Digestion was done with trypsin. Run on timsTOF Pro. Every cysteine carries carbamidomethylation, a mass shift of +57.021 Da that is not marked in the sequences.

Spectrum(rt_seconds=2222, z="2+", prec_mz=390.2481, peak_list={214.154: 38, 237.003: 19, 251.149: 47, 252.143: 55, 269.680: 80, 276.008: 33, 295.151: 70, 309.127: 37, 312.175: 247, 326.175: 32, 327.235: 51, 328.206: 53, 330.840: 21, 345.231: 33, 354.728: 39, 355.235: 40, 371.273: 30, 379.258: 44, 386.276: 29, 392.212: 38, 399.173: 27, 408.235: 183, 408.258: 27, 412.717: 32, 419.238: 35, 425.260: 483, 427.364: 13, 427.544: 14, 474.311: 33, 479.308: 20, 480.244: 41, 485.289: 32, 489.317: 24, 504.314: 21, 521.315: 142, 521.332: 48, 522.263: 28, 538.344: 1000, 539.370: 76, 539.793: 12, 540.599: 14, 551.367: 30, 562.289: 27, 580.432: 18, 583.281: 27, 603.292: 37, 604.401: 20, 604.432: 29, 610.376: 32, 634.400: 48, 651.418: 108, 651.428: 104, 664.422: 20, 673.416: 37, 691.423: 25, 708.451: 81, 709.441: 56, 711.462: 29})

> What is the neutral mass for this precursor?
First m/z − 1.00728, then × 2: 778.482 Da.

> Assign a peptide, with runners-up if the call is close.
AGILLHR (prob. 99%)

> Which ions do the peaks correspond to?
214.154 → a3
251.149 → int. LH
269.680 → y4++
295.151 → y2-NH3
312.175 → y2
354.728 → y6++
355.235 → b4
408.235 → y3-NH3
425.260 → y3
521.315 → y4-NH3
538.344 → y4
634.400 → y5-NH3
651.428 → y5
691.423 → y6-NH3
708.451 → y6